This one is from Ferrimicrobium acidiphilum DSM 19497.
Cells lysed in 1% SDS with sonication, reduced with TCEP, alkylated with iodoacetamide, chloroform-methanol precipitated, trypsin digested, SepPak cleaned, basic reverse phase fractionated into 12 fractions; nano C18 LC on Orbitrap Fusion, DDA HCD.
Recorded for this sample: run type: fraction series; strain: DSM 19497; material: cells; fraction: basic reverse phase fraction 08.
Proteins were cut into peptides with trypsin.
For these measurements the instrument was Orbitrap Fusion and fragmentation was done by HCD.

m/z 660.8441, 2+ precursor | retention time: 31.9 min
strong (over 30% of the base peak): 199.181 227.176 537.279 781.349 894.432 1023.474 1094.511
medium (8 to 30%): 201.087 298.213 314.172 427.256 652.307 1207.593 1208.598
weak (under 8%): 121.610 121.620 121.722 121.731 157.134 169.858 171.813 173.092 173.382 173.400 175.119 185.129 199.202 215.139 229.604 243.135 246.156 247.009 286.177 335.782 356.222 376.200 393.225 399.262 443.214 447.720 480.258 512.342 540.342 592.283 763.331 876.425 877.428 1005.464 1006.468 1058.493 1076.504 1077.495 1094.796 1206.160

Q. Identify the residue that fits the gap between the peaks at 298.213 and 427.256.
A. The match is glutamate (E): gap 129.043, residue mass 129.043.

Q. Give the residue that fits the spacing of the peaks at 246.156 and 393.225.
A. Peak-to-peak difference 147.069; matches phenylalanine (F), residue mass 147.068.

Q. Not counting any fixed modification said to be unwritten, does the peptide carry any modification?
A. Yes, record deamidation on Q6.

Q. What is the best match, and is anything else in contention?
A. {"ILAEIQ(deam)DGSFAR": "confident"}

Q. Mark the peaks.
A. internal LA-CO at 157.13 | internal AE-CO at 173.09 | y1 at 175.12 | internal LA at 185.13 | a2 at 199.18 | internal AE at 201.09 | internal EI-CO at 215.14 | b2 at 227.18 | internal EI at 243.14 | y2 at 246.16 | b3 at 298.21 | internal LAE at 314.17 | y3-NH3 at 376.20 | y3 at 393.23 | a4 at 399.26 | b4 at 427.26 | internal AEIQ(deam) at 443.21 | y8++ at 447.72 | y4 at 480.26 | a5 at 512.34 | y5 at 537.28 | b5 at 540.34 | y6 at 652.31 | y7-H2O at 763.33 | y7 at 781.35 | y8-H2O at 876.43 | y8 at 894.43 | y9-H2O at 1005.46 | y9-H2O iso1 at 1006.47 | y9 at 1023.47 | y10-H2O at 1076.50 | y10-NH3 at 1077.50 | y10 at 1094.51 | y11 at 1207.59 | y11 iso1 at 1208.60

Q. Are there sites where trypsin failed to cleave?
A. It has none.

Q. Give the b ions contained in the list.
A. b2, b3, b4 and b5.